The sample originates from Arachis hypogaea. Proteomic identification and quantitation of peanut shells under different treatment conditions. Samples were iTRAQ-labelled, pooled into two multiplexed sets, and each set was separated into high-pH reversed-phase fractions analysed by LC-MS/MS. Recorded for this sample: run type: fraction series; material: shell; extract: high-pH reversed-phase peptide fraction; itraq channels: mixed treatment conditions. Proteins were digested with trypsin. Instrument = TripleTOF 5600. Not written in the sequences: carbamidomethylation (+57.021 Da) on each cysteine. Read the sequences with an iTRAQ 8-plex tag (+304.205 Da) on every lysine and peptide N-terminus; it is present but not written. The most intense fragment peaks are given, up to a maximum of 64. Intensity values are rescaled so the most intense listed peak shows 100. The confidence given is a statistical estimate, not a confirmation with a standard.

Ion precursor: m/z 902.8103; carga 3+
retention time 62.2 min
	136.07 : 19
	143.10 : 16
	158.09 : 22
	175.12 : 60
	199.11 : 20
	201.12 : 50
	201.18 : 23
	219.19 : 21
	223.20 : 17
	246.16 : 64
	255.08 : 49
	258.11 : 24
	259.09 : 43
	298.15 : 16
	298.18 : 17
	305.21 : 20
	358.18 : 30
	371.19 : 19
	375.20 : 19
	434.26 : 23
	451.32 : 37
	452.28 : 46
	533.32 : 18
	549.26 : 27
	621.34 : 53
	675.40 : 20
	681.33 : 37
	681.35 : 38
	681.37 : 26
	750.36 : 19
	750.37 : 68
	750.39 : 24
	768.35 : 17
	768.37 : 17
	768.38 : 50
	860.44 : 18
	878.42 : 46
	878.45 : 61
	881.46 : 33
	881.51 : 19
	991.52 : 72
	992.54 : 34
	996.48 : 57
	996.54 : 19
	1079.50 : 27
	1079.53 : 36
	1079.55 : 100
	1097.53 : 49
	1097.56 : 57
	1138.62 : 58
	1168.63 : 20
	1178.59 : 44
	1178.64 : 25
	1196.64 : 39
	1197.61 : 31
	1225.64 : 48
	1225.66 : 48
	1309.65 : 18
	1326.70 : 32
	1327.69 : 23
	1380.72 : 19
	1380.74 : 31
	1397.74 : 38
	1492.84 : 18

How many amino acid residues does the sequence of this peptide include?
Residues: 21.

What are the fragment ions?
- 175.12: y1 +R
- 246.16: y2 +A
- 375.20: y3 +E
- 621.34: y5 +FV
- 750.37: y6 +E
- 878.45: y7 +Q
- 991.52: y8 +L
- 1225.64: y10 +SF
- 452.28: b1 +F
- 681.35: b3 +ND
- 768.38: b4 +S
- 881.46: b5 +I
- 996.48: b6 +D
- 1097.53: b7 +T
- 1380.72: b10 +VLA
- 158.09: y1-17
- 358.18: y3-17
- 860.44: y7-18
- 1309.65: y11-17
- 1079.53: b7-18
- 1178.59: b8-18
- 258.11: QE internal
- 305.21: tag ion

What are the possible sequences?
* FNDSIDTVLATSFLQEFVEAR, probability 99%